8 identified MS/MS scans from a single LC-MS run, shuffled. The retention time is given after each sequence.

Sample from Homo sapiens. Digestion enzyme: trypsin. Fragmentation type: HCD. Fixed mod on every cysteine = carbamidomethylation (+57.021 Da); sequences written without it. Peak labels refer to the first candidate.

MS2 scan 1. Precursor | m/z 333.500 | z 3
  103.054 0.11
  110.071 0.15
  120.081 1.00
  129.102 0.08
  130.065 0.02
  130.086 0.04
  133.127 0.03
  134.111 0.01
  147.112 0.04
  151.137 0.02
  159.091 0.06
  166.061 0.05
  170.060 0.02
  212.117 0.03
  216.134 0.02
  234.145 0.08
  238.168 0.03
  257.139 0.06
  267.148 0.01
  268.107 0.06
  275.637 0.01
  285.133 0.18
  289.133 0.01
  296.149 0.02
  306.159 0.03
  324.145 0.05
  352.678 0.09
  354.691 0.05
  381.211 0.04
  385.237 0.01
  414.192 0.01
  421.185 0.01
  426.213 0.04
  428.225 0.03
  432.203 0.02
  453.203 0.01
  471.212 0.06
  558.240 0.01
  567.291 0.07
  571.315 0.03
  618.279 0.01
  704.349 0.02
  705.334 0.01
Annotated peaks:
ion	m/z
y1 +K	147.112
y2 +S	234.145
y3 +F	381.211
y4 +W	567.291
y5 +H	704.349
y5^2	352.678
y6^2 +F	426.213
b3 +FFH	432.203
b4 +W	618.279
y1-18	129.102
y1-17	130.086
y2-18	216.134
y4-17^2	275.637
b3-18	414.192
a2	267.148
int(FH-28)	257.139
int(FH)	285.133
int(HW-28)	296.149
int(HW)	324.145
int(WFS)	421.185
int(FHW)	471.212
int(HWFS)	558.240
imm H	110.071
imm F	120.081
imm W	159.091
Plausible peptides:
#1 FFHWFSK - 99%
Recorded at 58.5 min

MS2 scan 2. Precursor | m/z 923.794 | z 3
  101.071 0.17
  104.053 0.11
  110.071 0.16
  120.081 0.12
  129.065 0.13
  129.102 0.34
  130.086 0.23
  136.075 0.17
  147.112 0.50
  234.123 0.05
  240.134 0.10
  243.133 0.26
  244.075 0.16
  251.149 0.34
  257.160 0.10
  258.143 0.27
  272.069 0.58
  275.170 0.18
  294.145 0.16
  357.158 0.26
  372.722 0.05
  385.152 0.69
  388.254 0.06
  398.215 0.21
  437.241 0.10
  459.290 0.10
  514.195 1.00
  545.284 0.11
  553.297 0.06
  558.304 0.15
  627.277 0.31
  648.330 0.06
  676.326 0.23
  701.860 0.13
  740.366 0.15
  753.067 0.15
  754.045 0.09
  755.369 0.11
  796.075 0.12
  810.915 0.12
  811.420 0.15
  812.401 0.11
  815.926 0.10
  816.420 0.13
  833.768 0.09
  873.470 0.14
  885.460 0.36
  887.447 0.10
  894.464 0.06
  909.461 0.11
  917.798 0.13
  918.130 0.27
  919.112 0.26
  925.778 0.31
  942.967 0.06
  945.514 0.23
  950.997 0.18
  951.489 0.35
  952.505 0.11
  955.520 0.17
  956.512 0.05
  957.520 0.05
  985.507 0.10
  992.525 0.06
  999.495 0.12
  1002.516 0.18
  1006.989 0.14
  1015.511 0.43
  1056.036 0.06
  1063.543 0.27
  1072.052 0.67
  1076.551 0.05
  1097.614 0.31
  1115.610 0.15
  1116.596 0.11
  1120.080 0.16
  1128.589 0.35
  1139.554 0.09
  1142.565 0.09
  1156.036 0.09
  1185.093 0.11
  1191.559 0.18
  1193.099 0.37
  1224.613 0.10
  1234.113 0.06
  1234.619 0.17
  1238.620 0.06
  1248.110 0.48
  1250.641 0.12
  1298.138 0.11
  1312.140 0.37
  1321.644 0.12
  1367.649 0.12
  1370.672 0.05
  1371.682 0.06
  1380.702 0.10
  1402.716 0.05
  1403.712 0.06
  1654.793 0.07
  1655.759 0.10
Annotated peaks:
ion	m/z
y1 +K	147.112
y2 +Q	275.170
y3 +L	388.254
y4 +A	459.290
y6^2 +RE	372.722
y7 +E	873.470
y7^2	437.241
y8 +E	1002.516
y9 +I	1115.610
y9^2	558.304
y12 +SAE	1402.716
y12^2	701.860
y14^2 +VE	815.926
y16^2 +NR	950.997
y17^2 +E	1015.511
y18^2 +I	1072.052
y19^2 +I	1128.589
y20^2 +E	1193.099
b2 +(-17.03)-QC	272.069
b3 +I	385.152
b4 +E	514.195
b5 +I	627.277
b6 +I	740.366
b9 +ENR	1139.554
b10 +V	1238.620
b11 +E	1367.649
b14 +SAE	1654.793
b19^2	1156.036
b20^2 +A	1191.559
b21^2 +L	1248.110
b22^2 +Q	1312.140
y1-18	129.102
y1-17	130.086
y2-18	257.160
y2-17	258.143
y8-17	985.507
y15-17^2	885.460
y17-17^2	1006.989
y18-17^2	1063.543
y19-17^2	1120.080
a2	244.075
a3	357.158
prec-18^3	917.798
prec-17^3	918.130
int(IE)	243.133
imm Q	101.071
y12+i	1403.712
Plausible peptides:
#1 (-17.03)-QCIEIIENRVESAEIEEREALQK - 99%
Recorded at 82.3 min

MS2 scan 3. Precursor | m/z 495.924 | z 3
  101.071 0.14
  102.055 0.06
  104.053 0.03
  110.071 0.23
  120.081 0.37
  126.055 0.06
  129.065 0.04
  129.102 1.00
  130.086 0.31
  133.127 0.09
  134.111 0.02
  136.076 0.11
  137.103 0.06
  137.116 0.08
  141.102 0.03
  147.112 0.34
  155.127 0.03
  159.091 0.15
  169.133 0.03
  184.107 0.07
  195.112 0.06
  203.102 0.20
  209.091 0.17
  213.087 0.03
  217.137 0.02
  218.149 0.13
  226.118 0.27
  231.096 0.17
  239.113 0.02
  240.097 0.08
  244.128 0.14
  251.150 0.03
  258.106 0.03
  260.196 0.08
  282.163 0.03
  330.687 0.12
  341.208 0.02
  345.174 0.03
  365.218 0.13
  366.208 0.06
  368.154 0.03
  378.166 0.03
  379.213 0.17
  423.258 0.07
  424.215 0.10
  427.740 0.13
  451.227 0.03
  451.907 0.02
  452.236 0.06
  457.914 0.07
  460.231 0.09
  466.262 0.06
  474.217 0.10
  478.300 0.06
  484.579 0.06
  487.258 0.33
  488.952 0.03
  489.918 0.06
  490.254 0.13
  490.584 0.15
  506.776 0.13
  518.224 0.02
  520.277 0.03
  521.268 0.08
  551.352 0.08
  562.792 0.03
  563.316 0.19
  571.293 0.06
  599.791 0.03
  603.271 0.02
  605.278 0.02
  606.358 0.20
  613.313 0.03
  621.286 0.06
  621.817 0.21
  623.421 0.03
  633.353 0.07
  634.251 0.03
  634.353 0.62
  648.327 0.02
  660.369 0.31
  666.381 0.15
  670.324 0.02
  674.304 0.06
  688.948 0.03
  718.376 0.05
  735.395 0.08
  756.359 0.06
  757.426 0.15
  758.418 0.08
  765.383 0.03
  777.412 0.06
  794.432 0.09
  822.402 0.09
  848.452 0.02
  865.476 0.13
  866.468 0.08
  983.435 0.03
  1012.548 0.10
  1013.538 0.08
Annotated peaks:
ion	m/z
y1 +K	147.112
y2 +I	260.196
y3 +Y	423.258
y4 +K	551.352
y5 +D	666.381
y6 +Q	794.432
y7 +A	865.476
y8 +F	1012.548
y8^2	506.776
y9^2 +E	571.293
y10^2 +T	621.817
b2 +DK	244.128
b3 +T	345.174
b4 +E	474.217
b5 +F	621.286
b11^2	670.324
y1-18	129.102
y1-17	130.086
y6-17	777.412
y7-17	848.452
y9-17^2	562.792
y10-17^2	613.313
b2-18	226.118
b5-18	603.271
b6-18	674.304
b10-17^2	605.278
prec-18^3	489.918
prec-17^3	490.254
int(TEF)	378.166
int(DKYI)	520.277
imm Q	101.071
imm E	102.055
imm F	120.081
imm Y	136.076
prec-17^3+i	490.584
Plausible peptides:
#1 DKTEFAQDKYIK - 99%
Recorded at 29.7 min

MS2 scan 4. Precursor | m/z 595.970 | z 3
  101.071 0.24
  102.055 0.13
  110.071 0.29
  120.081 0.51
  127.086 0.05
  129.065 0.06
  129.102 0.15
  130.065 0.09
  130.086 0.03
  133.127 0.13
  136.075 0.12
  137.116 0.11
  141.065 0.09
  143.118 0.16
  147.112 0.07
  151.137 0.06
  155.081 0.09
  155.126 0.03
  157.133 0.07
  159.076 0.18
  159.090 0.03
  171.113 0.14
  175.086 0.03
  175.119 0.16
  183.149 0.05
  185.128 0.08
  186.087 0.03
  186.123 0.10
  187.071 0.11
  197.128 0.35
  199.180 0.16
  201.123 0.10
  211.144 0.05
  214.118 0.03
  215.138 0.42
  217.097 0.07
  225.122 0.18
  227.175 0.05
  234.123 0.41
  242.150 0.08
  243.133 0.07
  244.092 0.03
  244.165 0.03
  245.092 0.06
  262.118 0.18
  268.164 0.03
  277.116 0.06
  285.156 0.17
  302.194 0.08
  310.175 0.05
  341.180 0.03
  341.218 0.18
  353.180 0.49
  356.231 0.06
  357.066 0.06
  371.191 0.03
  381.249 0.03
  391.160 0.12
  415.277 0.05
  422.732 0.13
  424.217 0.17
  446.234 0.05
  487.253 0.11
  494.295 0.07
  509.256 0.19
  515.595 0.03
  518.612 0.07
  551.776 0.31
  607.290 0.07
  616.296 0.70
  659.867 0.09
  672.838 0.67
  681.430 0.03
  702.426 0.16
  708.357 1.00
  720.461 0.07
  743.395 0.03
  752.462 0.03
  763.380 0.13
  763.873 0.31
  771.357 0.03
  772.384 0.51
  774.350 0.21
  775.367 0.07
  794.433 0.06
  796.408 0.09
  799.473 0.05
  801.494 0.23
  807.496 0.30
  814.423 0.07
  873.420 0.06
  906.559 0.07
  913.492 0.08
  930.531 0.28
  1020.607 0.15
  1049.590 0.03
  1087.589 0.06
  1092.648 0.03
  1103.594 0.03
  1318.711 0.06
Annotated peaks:
ion	m/z
y1 +R	175.119
y4 +AAE	446.234
y7^2 +LRE	422.732
y8^2 +E	487.253
y9^2 +E	551.776
y10^2 +E	616.296
y11^2 +L	672.838
y12^2 +A	708.357
y13^2 +Q	772.384
b2 +EL	243.133
b3 +Q	371.191
y10-18^2	607.290
y13-18^2	763.380
y13-17^2	763.873
b2-18	225.122
b3-18	353.180
b4-18	424.217
a1	102.055
a2	215.138
int(AL-28)	157.133
int(AL)	185.128
int(LQ)	242.150
imm Q	101.071
Plausible peptides:
#1 ELQALEEELREAAER - 99%
Recorded at 71.1 min

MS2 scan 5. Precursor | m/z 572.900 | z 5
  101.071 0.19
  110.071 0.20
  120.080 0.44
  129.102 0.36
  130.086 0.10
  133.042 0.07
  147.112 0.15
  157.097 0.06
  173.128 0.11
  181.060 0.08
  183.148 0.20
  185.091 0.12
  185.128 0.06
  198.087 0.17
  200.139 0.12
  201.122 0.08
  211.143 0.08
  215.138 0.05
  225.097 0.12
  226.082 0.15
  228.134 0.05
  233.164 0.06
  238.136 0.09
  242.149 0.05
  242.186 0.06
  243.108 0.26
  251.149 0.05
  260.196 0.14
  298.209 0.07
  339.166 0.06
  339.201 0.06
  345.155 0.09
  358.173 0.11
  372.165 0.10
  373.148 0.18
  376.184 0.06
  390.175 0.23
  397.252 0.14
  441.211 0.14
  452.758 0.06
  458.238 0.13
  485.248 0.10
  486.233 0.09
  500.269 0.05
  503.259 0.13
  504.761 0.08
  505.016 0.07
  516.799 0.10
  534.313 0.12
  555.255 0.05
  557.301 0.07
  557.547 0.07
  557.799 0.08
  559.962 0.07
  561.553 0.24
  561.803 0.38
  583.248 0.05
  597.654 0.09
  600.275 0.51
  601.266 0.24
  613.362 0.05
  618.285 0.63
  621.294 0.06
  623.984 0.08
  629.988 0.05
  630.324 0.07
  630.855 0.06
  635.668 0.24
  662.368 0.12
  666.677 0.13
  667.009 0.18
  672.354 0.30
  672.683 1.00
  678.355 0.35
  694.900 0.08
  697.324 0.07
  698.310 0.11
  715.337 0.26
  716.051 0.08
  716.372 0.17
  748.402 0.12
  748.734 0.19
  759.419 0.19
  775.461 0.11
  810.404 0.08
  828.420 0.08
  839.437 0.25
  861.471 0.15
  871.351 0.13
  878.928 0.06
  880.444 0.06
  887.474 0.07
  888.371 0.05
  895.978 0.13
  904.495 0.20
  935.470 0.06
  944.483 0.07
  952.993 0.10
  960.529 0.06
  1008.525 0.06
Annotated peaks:
ion	m/z
y1 +K	147.112
y2 +L	260.196
y3 +H	397.252
y4 +H	534.313
y5 +Q	662.368
y6 +I	775.461
y7 +E	904.495
y8^2 +K	516.799
y10^2 +DL	630.855
y11^2 +K	694.900
y12^2 +E	759.419
y13^2 +C	839.437
y13^3	559.962
y14^2 +L	895.978
y14^3	597.654
y15^2 +N	952.993
y15^3	635.668
y16^3 +Q	678.355
y17^3 +L	716.051
y18^3 +P	748.402
b2 +QN	243.108
b3 +F	390.175
b4 +I	503.259
b5 +D	618.285
b6 +P	715.337
b7 +L	828.420
y1-18	129.102
y1-17	130.086
y2-18	242.186
y7-17	887.474
y15-17^2	944.483
y16-17^2	1008.525
b2-18	225.097
b2-17	226.082
b3-18	372.165
b3-17	373.148
b4-18	485.248
b4-17	486.233
b5-18	600.275
b6-18	697.324
b6-17	698.310
b7-18	810.404
a1	101.071
int(PL-28)	183.148
int(NL-28)	200.139
int(PL)	211.143
int(NL)	228.134
int(LQ)	242.149
int(HL)	251.149
int(PLQ)	339.201
int(FID)	376.184
imm H	110.071
imm F	120.080
imm C(cam)	133.042
y18^3+i	748.734
Plausible peptides:
#1 QNFIDPLQNLCEKDLKEIQHHLK - 99%
Recorded at 71.7 min

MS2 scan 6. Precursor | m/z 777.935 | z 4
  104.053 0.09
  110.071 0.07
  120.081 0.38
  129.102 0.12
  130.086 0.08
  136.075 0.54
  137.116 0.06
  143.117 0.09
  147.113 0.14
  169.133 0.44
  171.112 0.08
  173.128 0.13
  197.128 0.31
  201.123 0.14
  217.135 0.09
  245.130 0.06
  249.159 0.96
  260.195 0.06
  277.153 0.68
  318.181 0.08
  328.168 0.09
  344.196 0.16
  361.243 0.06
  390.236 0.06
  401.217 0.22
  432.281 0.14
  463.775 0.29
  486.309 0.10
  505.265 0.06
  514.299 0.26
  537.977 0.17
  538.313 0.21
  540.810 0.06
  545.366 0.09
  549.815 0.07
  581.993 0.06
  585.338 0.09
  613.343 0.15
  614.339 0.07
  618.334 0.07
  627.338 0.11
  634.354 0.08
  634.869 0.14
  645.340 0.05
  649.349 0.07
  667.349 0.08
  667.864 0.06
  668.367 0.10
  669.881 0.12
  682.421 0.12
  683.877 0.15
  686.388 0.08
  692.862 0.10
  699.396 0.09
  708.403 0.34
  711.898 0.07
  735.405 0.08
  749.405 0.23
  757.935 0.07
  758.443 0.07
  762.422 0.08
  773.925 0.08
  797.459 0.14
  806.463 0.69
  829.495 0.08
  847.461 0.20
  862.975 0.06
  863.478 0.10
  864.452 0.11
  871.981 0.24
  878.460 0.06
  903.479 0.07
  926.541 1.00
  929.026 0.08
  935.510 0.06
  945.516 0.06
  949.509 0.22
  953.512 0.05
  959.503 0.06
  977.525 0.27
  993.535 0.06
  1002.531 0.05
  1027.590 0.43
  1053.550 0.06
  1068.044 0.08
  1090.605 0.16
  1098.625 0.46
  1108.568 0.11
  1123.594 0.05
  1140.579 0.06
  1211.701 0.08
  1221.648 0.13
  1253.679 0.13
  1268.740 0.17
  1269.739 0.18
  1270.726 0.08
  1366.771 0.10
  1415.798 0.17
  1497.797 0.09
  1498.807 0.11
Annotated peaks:
ion	m/z
y1 +K	147.113
y2 +I	260.195
y3 +T	361.243
y4 +A	432.281
y5 +I	545.366
y6 +H	682.421
y7 +F	829.495
y8 +P	926.541
y8^2	463.775
y9 +T	1027.590
y9^2	514.299
y10 +A	1098.625
y10^2	549.815
y11 +I	1211.701
y12 +G	1268.740
y12^2	634.869
y13 +F	1415.798
y13^2	708.403
y14^2 +V	757.935
y15^2 +P	806.463
y15^3	537.977
y16^2 +M	871.981
b2 +IY	277.153
b3 +I	390.236
b4 +D	505.265
b8	1053.550
b10 +TV	1253.679
b10^2	627.338
b11 +I	1366.771
b11^2	683.877
b12 +M	1497.797
b12^2	749.405
b14^2 +PV	847.461
b15^3 +F	614.339
b16^2 +G	949.509
y1-18	129.102
y1-17	130.086
y10-18^2	540.810
y13-18^2	699.396
y15-18^2	797.459
y16-18^2	862.975
y16-17^2	863.478
b10-18^2	618.334
a2	249.159
int(GI-28)	143.117
int(PV-28)	169.133
int(GI)	171.112
int(TV-28)	173.128
int(PV)	197.128
int(TV)	201.123
int(IM-28)	217.135
int(IM)	245.130
int(FGI)	318.181
int(MPV)	328.168
int(VIM)	344.196
int(PVFG)	401.217
int(PVFGIA)	585.338
int(PFHIAT)	667.349
imm M	104.053
imm H	110.071
imm F	120.081
imm Y	136.075
y15^3+i	538.313
y14^2+i	758.443
y12+i	1269.739
b12+i	1498.807
Plausible peptides:
#1 IYIDKKYETVIMPVFGIATPFHIATIK - 99%
Recorded at 94.0 min

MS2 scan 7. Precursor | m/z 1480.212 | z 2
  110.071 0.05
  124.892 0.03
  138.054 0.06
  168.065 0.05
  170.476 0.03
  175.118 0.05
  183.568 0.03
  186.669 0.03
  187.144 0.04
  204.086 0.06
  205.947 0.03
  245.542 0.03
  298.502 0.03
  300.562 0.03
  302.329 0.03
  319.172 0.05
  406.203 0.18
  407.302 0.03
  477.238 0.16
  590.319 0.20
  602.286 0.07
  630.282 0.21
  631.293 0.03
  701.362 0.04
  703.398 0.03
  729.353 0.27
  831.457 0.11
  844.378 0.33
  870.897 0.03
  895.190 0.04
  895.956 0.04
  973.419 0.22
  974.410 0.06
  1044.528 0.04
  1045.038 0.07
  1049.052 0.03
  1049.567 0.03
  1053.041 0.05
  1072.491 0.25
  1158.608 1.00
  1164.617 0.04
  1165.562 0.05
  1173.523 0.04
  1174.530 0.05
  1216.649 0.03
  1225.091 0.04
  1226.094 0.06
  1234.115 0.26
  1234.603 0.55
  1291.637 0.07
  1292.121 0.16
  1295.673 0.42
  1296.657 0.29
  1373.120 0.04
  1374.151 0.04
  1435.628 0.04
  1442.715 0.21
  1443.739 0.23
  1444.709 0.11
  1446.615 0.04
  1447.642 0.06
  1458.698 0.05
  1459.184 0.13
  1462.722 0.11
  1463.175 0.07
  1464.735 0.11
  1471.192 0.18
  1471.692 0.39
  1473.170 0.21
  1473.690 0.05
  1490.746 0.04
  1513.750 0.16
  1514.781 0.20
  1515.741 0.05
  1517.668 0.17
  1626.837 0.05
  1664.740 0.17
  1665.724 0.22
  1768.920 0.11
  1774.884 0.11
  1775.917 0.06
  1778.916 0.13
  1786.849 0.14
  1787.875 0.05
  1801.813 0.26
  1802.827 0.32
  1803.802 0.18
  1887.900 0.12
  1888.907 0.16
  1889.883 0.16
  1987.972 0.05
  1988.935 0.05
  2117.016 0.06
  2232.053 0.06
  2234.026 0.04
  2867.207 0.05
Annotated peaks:
ion	m/z
y1 +R	175.118
y3 +GS	319.172
y4 +S	406.203
y5 +A	477.238
y6 +L	590.319
y7 +I	703.398
y8 +Q	831.457
y11 +PTE	1158.608
y12 +H	1295.673
y13 +F	1442.715
y14 +A	1513.750
y15 +L	1626.837
y16 +C	1786.849
y17 +T	1887.900
y21^2	1165.562
y22^2 +H	1234.115
y23^2 +D	1291.637
y24^2 +Y	1373.120
b5	630.282
b6 +V	729.353
b7 +D	844.378
b8 +E	973.419
b9 +V	1072.491
b10 +T	1173.523
b13 +CLA	1517.668
b14 +F	1664.740
b15 +H	1801.813
y10-17	1044.528
y22-18^2	1225.091
a2	187.144
a5	602.286
prec-18^2	1471.192
prec-17^2	1471.692
imm H	110.071
b10+i	1174.530
b15+i	1802.827
y17+i	1888.907
Plausible peptides:
#1 TLYDHVDEVTCLAFHPTEQILASGSR - 99%
Recorded at 79.7 min

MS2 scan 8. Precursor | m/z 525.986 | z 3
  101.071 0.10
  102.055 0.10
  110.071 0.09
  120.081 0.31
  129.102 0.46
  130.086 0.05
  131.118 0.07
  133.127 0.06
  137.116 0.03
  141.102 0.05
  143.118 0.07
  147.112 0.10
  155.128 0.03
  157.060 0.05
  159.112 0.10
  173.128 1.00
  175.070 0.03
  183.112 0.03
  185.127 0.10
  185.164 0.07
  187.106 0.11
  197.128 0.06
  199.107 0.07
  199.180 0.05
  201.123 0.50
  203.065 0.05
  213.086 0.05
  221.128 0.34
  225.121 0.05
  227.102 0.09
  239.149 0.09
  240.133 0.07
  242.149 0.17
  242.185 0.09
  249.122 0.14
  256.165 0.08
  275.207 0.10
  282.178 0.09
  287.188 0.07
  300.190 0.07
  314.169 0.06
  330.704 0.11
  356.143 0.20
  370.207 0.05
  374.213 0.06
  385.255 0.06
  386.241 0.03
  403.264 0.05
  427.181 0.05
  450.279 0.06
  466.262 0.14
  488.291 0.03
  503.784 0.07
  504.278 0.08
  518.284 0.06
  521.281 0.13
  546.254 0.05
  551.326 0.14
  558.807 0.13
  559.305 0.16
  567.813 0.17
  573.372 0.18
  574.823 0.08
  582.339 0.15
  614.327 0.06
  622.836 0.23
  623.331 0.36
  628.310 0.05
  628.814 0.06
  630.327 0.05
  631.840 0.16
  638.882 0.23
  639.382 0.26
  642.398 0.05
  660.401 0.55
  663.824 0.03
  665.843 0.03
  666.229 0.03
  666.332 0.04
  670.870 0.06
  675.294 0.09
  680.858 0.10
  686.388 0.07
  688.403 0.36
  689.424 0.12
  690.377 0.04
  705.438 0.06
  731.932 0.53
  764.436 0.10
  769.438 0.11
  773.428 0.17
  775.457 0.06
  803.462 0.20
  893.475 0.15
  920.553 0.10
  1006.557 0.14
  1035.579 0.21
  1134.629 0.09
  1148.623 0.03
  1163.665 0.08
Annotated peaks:
ion	m/z
y1 +K	147.112
y2 +K	275.207
y3 +Q	403.264
y5 +GI	573.372
y5^2	287.188
y6 +S	660.401
y6^2	330.704
y8 +FL	920.553
y9 +D	1035.579
y10 +K	1163.665
y10^2	582.339
y11^2 +L	638.882
y13^2 +SV	731.932
y13^3	488.291
b2 +LS	201.123
b3 +V	300.190
b7	803.462
y1-18	129.102
y1-17	130.086
y3-18	385.255
y3-17	386.241
b2-18	183.112
b3-18	282.178
a2	173.128
int(LKDF)	504.278
imm Q	101.071
imm F	120.081
y11^2+i	639.382
Plausible peptides:
#1 LSVLKDFLSGIQKK - 99%
Recorded at 70.4 min